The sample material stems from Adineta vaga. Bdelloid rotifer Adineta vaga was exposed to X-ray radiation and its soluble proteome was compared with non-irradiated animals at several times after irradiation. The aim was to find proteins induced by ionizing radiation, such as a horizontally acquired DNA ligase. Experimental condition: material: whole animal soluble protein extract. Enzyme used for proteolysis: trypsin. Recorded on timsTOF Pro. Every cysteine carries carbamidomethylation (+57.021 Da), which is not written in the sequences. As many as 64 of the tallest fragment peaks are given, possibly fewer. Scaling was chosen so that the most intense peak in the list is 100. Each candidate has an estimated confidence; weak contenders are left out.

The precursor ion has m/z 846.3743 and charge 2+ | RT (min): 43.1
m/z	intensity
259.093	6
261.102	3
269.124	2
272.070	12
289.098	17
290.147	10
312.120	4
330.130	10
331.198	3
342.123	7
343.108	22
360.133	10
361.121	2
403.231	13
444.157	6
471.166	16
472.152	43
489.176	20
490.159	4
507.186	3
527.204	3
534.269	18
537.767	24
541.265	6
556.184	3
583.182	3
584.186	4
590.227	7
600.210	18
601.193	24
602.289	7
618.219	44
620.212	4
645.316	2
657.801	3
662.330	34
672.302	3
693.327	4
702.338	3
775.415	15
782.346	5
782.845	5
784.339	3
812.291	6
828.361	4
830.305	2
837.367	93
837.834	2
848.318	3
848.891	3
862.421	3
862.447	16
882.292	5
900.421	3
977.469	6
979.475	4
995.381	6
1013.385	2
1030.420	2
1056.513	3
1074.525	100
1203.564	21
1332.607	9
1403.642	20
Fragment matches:
290.15: y2
403.23: y3
534.27: y4
662.33: y5
775.42: y6
862.45: y7
977.47: y8
1074.53: y9
537.77: y9²⁺
1203.56: y10
602.29: y10²⁺
1332.61: y11
1403.64: y12
702.34: y12²⁺
782.35: y13²⁺
289.10: b2
360.13: b3
489.18: b4
618.22: b5
830.31: b7
1030.42: b9
1056.51: y9-H2O
657.80: y11-H2O²⁺
693.33: y12-H2O²⁺
272.07: b2-NH3
342.12: b3-H2O
343.11: b3-NH3
471.17: b4-H2O
472.15: b4-NH3
600.21: b5-H2O
601.19: b5-NH3
812.29: b7-H2O
1013.39: b9-NH3
261.10: a2
590.23: a5
837.37: precursor-H2O²⁺
259.09: internal EE
312.12: internal AEE-H2O
330.13: internal AEE
361.12: internal CAE
490.16: internal CAEE
541.27: internal PDSIQ
672.30: internal PDSIQM
782.85: y13²⁺+i
Rank 1: QCAEEPDSIQMIDR (99%)
PTMs: only the fixed ones
Theoretical neutral mass: 1690.7291 Da
Intensity explained: 91%
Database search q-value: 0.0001
Precursor neutral mass: 1690.734 Da
Residues whose order the peaks leave open: D13-R14